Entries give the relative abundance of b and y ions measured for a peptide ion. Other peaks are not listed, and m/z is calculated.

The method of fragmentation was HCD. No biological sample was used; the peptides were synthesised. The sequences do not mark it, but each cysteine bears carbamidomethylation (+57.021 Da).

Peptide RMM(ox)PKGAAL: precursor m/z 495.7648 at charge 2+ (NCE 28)
859.428:84 <b(8)>
834.421:21 <y(8)>
788.391:288 <b(7)>
717.353:152 <b(6)>
703.381:32 <y(7)>
660.332:458 <b(5)>
556.345:181 <y(6)>
532.237:60 <b(4)>
459.293:26 <y(5)>
435.184:999 <b(3)>
430.217:810 <b(8)²⁺>
394.699:646 <b(7)²⁺>
359.180:155 <b(6)²⁺>
352.194:93 <y(7)²⁺>
331.198:42 <y(4)>
330.670:97 <b(5)²⁺>
288.149:84 <b(2)>
274.176:37 <y(3)>
203.139:375 <y(2)>
132.102:144 <y(1)>

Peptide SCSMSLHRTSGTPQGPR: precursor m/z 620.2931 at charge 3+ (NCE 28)
1305.567:6 <b(12)>
900.453:25 <y(9)>
886.420:15 <y(16)²⁺>
806.405:999 <y(15)²⁺>
803.317:18 <b(7)>
799.406:22 <y(8)>
762.889:254 <y(14)²⁺>
712.374:30 <y(7)>
697.368:308 <y(13)²⁺>
653.852:88 <y(12)²⁺>
653.287:38 <b(12)²⁺>
602.763:9 <b(11)²⁺>
597.310:149 <y(11)²⁺>
574.253:20 <b(10)²⁺>
554.305:46 <y(5)>
553.174:6 <b(5)>
530.737:27 <b(9)²⁺>
528.781:91 <y(10)²⁺>
480.213:29 <b(8)²⁺>
466.142:6 <b(4)>
335.102:68 <b(3)>
277.656:23 <y(5)²⁺>
248.070:164 <b(2)>
175.119:5 <y(1)>

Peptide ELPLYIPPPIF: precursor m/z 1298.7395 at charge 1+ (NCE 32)
729.418:18 <b(6)>
683.413:14 <y(6)>
616.334:111 <b(5)>
570.329:968 <y(5)>
473.276:999 <y(4)>
453.271:38 <b(4)>
376.223:196 <y(3)>
340.187:64 <b(3)>
279.170:39 <y(2)>
243.134:29 <b(2)>

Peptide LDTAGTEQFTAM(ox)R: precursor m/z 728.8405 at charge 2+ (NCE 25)
1228.563:143 <y(11)>
1127.515:256 <y(10)>
1056.478:999 <y(9)>
999.456:317 <y(8)>
963.442:112 <b(9)>
898.409:573 <y(7)>
769.366:593 <y(6)>
688.315:155 <b(7)>
641.308:470 <y(5)>
614.785:455 <y(11)²⁺>
564.261:173 <y(10)²⁺>
559.272:135 <b(6)>
528.743:91 <y(9)²⁺>
494.239:518 <y(4)>
458.225:72 <b(5)>
401.203:118 <b(4)>
393.191:343 <y(3)>
330.166:495 <b(3)>
322.154:149 <y(2)>
229.118:486 <b(2)>
175.119:206 <y(1)>

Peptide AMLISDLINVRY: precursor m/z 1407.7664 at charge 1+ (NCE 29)
1226.693:140 <b(11)>
1205.689:30 <y(10)>
1092.605:27 <y(9)>
1070.591:57 <b(10)>
971.523:24 <b(9)>
892.489:42 <y(7)>
857.480:55 <b(8)>
777.462:999 <y(6)>
744.396:132 <b(7)>
664.378:29 <y(5)>
631.312:105 <b(6)>
551.294:39 <y(4)>
437.251:40 <y(3)>
429.253:64 <b(4)>
338.182:48 <y(2)>
316.169:58 <b(3)>

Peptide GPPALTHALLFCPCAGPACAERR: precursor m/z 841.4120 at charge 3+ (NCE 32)
1184.577:999 <y(21)²⁺>
1136.051:194 <y(20)²⁺>
1100.532:268 <y(19)²⁺>
1096.508:67 <b(21)²⁺>
1043.990:451 <y(18)²⁺>
993.466:427 <y(17)²⁺>
924.937:239 <y(16)²⁺>
916.453:37 <b(18)²⁺>
916.442:37 <y(8)>
889.418:241 <y(15)²⁺>
858.483:36 <b(9)>
776.334:101 <y(13)²⁺>
745.399:48 <b(8)>
622.785:61 <y(11)²⁺>
537.303:40 <b(6)>
494.243:35 <y(9)²⁺>
436.255:60 <b(5)>
323.171:142 <b(4)>
266.154:33 <y(4)²⁺>
252.134:89 <b(3)>
175.119:105 <y(1)>
155.081:199 <b(2)>

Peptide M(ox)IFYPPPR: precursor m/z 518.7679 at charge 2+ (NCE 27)
889.493:43 <y(7)>
776.409:999 <y(6)>
668.311:13 <b(5)>
629.341:471 <y(5)>
571.258:80 <b(4)>
466.277:989 <y(4)>
408.195:486 <b(3)>
369.224:86 <y(3)>
272.172:23 <y(2)>
261.127:410 <b(2)>
233.642:60 <y(4)²⁺>
175.119:16 <y(1)>

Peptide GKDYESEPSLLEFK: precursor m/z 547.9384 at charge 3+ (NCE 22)
1106.500:6 <b(10)>
993.416:24 <b(9)>
962.519:6 <y(8)>
833.477:534 <y(7)>
809.331:321 <b(7)>
736.424:97 <y(6)>
680.289:104 <b(6)>
649.392:65 <y(5)>
593.257:110 <b(5)>
536.308:99 <y(4)>
497.212:22 <b(9)²⁺>
464.214:18 <b(4)>
453.696:8 <b(8)²⁺>
423.224:36 <y(3)>
417.242:999 <y(7)²⁺>
405.169:101 <b(7)²⁺>
340.648:25 <b(6)²⁺>
325.200:7 <y(5)²⁺>
301.151:5 <b(3)>
294.181:63 <y(2)>
268.658:5 <y(4)²⁺>
186.124:27 <b(2)>
147.113:6 <y(1)>

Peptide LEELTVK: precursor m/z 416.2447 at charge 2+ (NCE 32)
718.398:999 <y(6)>
589.356:922 <y(5)>
586.308:4 <b(5)>
485.261:5 <b(4)>
460.313:317 <y(4)>
372.177:173 <b(3)>
347.229:490 <y(3)>
246.181:427 <y(2)>
243.134:507 <b(2)>
147.113:410 <y(1)>